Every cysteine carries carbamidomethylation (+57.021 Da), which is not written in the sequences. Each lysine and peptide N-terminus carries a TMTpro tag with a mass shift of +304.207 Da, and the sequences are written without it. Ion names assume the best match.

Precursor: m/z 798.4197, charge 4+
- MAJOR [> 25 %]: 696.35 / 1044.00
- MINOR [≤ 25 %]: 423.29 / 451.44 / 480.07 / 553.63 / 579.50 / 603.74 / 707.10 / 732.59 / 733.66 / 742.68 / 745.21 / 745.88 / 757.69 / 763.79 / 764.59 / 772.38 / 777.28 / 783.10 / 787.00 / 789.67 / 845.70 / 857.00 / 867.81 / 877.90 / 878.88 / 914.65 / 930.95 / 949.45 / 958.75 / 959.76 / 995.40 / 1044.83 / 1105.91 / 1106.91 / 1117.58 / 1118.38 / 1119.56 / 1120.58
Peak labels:
y19²⁺ 995.40
y20²⁺ +P 1044.00
y20³⁺ 696.35
y21³⁺ +F 745.21
b4 732.59
b5 +L 845.70
b6 +L 958.75
b6²⁺ 480.07
b7 +F 1105.91
b4+i 733.66
b6+i 959.76
Suggested sequence: IGQELLFPPQENVQDAGAPGGHTQNLR - low, 60% / anything else - low, 40%
Measured neutral mass: 3189.650 Da

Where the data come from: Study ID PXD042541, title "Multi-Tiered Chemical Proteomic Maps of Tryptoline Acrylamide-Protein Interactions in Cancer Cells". Source species: Homo sapiens. Recorded for this sample: strain: Ramos; material: cells. The sample was digested using trypsin. MS/MS fragmentation: CID. Fragment m/z values are accurate only to about 0.5.